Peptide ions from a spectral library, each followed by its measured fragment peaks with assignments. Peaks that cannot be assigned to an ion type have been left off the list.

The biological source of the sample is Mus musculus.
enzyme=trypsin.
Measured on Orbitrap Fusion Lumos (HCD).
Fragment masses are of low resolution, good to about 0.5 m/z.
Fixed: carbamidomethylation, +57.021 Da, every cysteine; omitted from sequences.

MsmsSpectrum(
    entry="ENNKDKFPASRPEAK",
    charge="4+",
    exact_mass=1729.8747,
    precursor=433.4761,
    mz=[120.18, 129.11, 147.09, 218.19, 226.13, 244.12, 286.06, 379.87, 415.99, 428.43, 583.26, 623.34, 687.29, 711.25, 758.36, 759.30],
    intensity=[0.28, 0.32, 0.14, 0.11, 0.09, 0.06, 0.35, 0.14, 0.51, 1.00, 0.09, 0.06, 0.10, 0.08, 0.16, 0.06],
    ann=["Imm-F", "y1-H2O", "y1", "y2", "b2-H2O", "b2", "y8^3", "y7^2", "y11^3", "y8^2", "b5-H2O or y5-NH3", "y11^2", "y6", "b6-H2O", "y7", "y7+i"]
)
Estimated confidence: very strong, 99%

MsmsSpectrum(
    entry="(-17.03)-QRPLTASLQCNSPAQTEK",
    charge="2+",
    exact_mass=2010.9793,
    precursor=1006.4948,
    mz=[129.05, 130.11, 147.12, 240.14, 258.16, 268.16, 276.11, 377.14, 378.06, 450.29, 478.22, 487.27, 488.16, 505.15, 551.21, 579.34, 650.27, 655.37, 670.47, 673.28, 674.33, 737.22, 754.56, 760.39, 761.37, 822.37, 850.47, 851.56, 978.45, 979.60, 997.76, 998.44, 1339.70, 1635.67, 1636.75],
    intensity=[0.19, 0.29, 0.71, 0.18, 0.24, 0.72, 0.26, 0.78, 0.25, 0.19, 0.23, 0.22, 0.30, 0.37, 0.18, 0.20, 0.21, 0.21, 0.49, 1.00, 0.26, 0.37, 0.26, 0.45, 0.19, 0.30, 0.63, 0.26, 0.53, 0.21, 0.88, 0.42, 0.16, 0.25, 0.15],
    ann=["y1-H2O", "y1-NH3", "y1", "a2", "y2-H2O", "b2", "y2", "y3", "y3+i", "a4", "b4", "y4-H2O", "y4-NH3", "y4", "a5", "b5", "b6", "y6-H2O", "b12^2", "y6", "y6+i", "b7", "b14^2", "y7", "y7+i", "a8", "b8", "b8+i", "b9", "b9+i", "prec-H2O^2", "prec-NH3^2", "b12", "b15", "b15+i"]
)
Estimated confidence: very strong, 99%

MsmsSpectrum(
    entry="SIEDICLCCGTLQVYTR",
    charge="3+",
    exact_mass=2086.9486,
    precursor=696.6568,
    mz=[173.07, 175.17, 201.11, 276.09, 330.13, 427.17, 439.22, 445.12, 538.22, 539.30, 540.28, 558.27, 629.74, 649.32, 666.28, 667.32, 718.20, 779.37, 780.34, 880.46, 937.55, 938.49],
    intensity=[0.59, 0.10, 0.30, 0.12, 0.08, 0.10, 0.31, 0.19, 0.27, 0.10, 0.11, 0.12, 0.11, 0.09, 0.43, 0.16, 0.09, 0.44, 0.11, 0.12, 1.00, 0.21],
    ann=["a2", "y1", "b2", "y2", "b3", "b4-H2O", "y3", "b4", "y4", "y4+i", "b5-H2O or y9-H2O^2", "b5", "y10^2", "y5-NH3", "y5", "y5+i", "b6", "y6", "y6+i", "y7", "y8", "y8+i"]
)
Estimated confidence: very strong, 99%

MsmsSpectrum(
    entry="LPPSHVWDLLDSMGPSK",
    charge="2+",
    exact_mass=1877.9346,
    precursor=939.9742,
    mz=[129.13, 147.07, 183.12, 211.19, 331.10, 388.21, 514.18, 532.16, 603.30, 606.20, 607.25, 631.16, 721.29, 742.87, 834.28, 835.17, 874.69, 883.67, 947.41, 1248.51, 1668.66],
    intensity=[0.03, 0.11, 0.21, 0.17, 0.10, 0.15, 0.03, 0.05, 0.04, 0.14, 0.04, 0.06, 0.05, 0.05, 0.06, 0.15, 0.09, 1.00, 0.06, 0.04, 0.06],
    ann=["y1-H2O", "y1", "a2", "b2", "y3", "y4", "b5-H2O", "b5", "a6", "y6", "y6+i", "b6", "y7", "y13^2", "y8", "y15^2", "y16-H2O^2", "y16^2", "y9", "y11", "y15"]
)
Estimated confidence: very strong, 99%

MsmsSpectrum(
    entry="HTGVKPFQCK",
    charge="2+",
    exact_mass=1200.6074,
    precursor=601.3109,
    mz=[129.11, 147.19, 239.18, 307.16, 395.29, 418.17, 528.47, 592.47, 679.27, 680.22, 807.33, 895.43, 963.48, 964.44],
    intensity=[0.20, 0.08, 0.19, 0.10, 0.06, 0.05, 0.08, 1.00, 0.23, 0.07, 0.06, 0.06, 0.15, 0.05],
    ann=["y1-H2O", "y1", "b2", "y2", "b4", "y3-NH3", "b9^2", "prec-H2O^2", "y5", "y5+i", "y6", "b8", "y8", "y8+i"]
)
Estimated confidence: very strong, 99%

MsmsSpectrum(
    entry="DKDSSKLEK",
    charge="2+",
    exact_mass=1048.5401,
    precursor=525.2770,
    mz=[129.12, 147.10, 226.12, 244.13, 258.17, 276.16, 341.16, 342.16, 359.15, 389.14, 418.21, 446.19, 467.91, 516.49, 517.34, 533.17, 604.29, 605.28, 661.26, 673.36, 691.37, 692.34, 756.36, 774.39, 775.34, 788.34, 806.36, 807.34, 885.33, 903.37, 904.35],
    intensity=[0.56, 0.19, 0.28, 0.16, 0.07, 0.07, 0.04, 0.02, 0.14, 0.07, 0.03, 0.03, 0.65, 0.62, 0.11, 0.02, 0.07, 0.02, 0.08, 0.02, 0.29, 0.07, 0.04, 0.06, 0.02, 0.08, 1.00, 0.36, 0.05, 0.18, 0.06],
    ann=["y1-H2O", "y1", "b2-H2O", "b2", "y2-H2O", "y2", "b3-H2O", "b3-NH3", "b3", "y3", "a4", "b4", "y8^2", "prec-H2O^2", "y4", "b5", "y5", "y5+i", "b6", "y6-H2O", "y6", "y6+i", "b7-H2O", "b7", "b7+i", "y7-H2O", "y7", "y7+i", "b8-H2O", "b8", "b8+i"]
)
Estimated confidence: very strong, 99%